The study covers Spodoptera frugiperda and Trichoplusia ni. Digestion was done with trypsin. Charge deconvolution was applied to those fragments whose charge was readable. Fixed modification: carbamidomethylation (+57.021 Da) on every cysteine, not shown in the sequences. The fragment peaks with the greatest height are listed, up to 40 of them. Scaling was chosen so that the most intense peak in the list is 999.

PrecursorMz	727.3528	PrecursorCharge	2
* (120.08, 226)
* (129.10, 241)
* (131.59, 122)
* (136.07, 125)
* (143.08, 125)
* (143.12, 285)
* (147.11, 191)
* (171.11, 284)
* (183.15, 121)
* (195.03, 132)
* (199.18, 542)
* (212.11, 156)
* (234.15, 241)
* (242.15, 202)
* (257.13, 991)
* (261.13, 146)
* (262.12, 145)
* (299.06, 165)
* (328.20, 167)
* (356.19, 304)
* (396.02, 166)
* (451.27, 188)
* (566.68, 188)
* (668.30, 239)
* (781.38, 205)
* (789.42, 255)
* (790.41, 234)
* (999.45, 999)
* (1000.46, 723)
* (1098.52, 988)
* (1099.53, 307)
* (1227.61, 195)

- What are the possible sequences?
  AANVVSMIYNDEK (confidence 99%)

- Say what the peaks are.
  y1-H2O (129.10), immonium Y (136.07), b2 (143.08), y1 (147.11), b3 (257.13), a4 (328.20), b4 (356.19), y5 (668.30), y6 (781.38), y8 (999.45), y9 (1098.52)

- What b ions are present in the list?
  b2, b3 and b4.

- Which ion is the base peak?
  m/z 999.45 corresponds to y8, i.e. the last 8 residues (SMIYNDEK), charge 1+.